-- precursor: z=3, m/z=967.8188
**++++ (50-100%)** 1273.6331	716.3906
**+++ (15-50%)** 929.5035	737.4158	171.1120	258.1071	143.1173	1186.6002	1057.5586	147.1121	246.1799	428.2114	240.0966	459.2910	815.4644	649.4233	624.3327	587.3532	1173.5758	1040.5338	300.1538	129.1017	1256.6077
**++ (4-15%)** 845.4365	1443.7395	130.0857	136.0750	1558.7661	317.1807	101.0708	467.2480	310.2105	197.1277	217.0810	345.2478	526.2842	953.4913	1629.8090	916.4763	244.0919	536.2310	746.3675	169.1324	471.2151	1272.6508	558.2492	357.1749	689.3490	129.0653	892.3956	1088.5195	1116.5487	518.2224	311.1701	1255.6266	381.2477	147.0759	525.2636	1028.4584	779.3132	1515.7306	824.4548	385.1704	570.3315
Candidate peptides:
1. AVEQPVISEYGVADGISEQNVEQNVVK (99%)
PTMs: none
Molecular formula: C125H201N33O46
Error: -2.0 ppm
Share of listed intensity explained: 84%
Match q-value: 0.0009
Source protein: DamX-related protein (VC_A0573, Q9KM16)
Location: 42-68
Organism: Vibrio cholerae
Observed mass: 2900.435 Da
Specificity: one end was not made by the enzyme
Order not fixed by the main ion series: A1-V2
Peak annotations: 101.0708 imm Q, 129.1017 y_1-H2O, 130.0857 y_1-NH3, 136.0750 imm Y, 143.1173 a_2, 147.1121 y_1, 169.1324 int PV-CO, 171.1120 b_2, 197.1277 int PV, 217.0810 int SE, 240.0966 int EQ-H2O, 244.0919 int ADG, 246.1799 y_2, 258.1071 int EQ, 300.1538 b_3, 310.2105 int PVI, 345.2478 y_3, 357.1749 int VEQ, 428.2114 b_4, 459.2910 y_4, 471.2151 int EQNV, 525.2636 b_5, 526.2842 int PVISE, 587.3532 y_5, 624.3327 b_6, 689.3490 int PVISEY, 716.3906 y_6, 737.4158 b_7, 815.4644 y_7, 824.4548 b_8, 929.5035 y_8, 953.4913 b_9, 1040.5338 y_9-NH3, 1057.5586 y_9, 1116.5487 b_10, 1173.5758 b_11, 1186.6002 y_10, 1255.6266 b_12-NH3, 1256.6077 y_11-NH3, 1272.6508 b_12, 1273.6331 y_11, 1443.7395 y_13, 1515.7306 b_15, 1558.7661 y_14, 1629.8090 y_15

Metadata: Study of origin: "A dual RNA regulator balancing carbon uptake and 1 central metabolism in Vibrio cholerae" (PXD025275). Sample species: Vibrio cholerae O1 biovar El Tor str. N16961. The sample: material: cell lysate immunoprecipitate; genotype: wild type with empty vector control; treatment: anti-FLAG pull-down; medium: LB; time: mid-log phase. Proteins were cut into peptides with trypsin. The instrument in this experiment was Q Exactive Plus; ions were fragmented by HCD.